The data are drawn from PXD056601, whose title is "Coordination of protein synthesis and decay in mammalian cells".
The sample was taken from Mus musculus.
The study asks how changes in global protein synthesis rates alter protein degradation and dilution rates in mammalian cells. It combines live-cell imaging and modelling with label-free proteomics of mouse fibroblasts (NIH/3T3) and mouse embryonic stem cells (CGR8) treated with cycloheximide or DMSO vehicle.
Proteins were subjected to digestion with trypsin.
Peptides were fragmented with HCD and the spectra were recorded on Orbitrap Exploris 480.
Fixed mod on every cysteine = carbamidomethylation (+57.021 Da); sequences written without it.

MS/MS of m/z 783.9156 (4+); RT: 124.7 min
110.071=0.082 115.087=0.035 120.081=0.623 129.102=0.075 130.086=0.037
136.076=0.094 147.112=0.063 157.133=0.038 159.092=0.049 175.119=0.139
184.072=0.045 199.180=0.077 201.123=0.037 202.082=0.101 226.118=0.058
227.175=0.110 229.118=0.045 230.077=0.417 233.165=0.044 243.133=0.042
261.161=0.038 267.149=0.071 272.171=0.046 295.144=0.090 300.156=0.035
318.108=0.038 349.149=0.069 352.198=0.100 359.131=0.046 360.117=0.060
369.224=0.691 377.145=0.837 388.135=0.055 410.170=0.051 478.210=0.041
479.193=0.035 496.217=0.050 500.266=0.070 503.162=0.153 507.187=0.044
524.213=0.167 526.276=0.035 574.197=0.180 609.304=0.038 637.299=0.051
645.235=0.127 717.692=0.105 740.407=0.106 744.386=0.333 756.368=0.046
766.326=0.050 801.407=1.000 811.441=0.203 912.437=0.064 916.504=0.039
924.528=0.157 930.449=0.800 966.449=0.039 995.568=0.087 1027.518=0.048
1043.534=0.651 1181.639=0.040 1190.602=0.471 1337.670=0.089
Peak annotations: 147.112 y1 | 916.504 y9 | 1043.534 y20(2+) | 227.175 b2 | 129.102 y1-18 | 130.086 y1-17 | 199.180 a2
Ranked matches:
1. LLIPERDPLEEIAENSPQTAANSAAELLK [low]
Measured neutral mass: 3131.633 Da
Probable co-eluting peptide: NDFFLEGPFMPPR, charge 2, m/z 783.88; its peaks: 175.119 y1 | 230.077 b2 | 272.171 y2 | 369.224 y3 | 377.145 b3 | 500.266 y4 | 524.213 b4 | 637.299 b5 | 744.386 y6 | 801.407 y7 | 930.449 y8 | 1190.602 y10 | 1337.670 y11